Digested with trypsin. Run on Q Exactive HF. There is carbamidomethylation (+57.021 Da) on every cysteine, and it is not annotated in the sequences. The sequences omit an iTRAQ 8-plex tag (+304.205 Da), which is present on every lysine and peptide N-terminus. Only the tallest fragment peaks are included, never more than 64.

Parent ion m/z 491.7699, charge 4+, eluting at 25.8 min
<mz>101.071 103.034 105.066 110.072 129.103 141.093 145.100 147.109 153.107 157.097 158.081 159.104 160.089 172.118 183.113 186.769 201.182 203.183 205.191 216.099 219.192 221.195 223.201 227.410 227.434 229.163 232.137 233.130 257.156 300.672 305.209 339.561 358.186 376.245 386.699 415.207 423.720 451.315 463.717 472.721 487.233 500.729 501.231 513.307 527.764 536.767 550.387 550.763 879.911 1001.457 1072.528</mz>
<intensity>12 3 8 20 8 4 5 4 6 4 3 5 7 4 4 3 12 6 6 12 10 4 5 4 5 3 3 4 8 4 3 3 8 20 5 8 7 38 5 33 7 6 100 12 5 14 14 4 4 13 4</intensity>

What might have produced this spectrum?
AHSDGGDGVVSQVK 99%

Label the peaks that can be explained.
{"101.07": "imm. Q", "110.07": "imm. H", "129.10": "int GV-CO", "157.10": "int GV", "216.10": "int SQ", "257.16": "b2++", "300.67": "b3++", "305.21": "tag ion", "358.19": "b4++", "376.25": "b1+", "386.70": "b5++", "415.21": "b6++", "451.32": "y1+", "463.72": "b7-H2O++", "472.72": "b7++", "501.23": "b8++", "513.31": "b2+", "550.39": "y2+", "550.76": "b9++", "1001.46": "b8+"}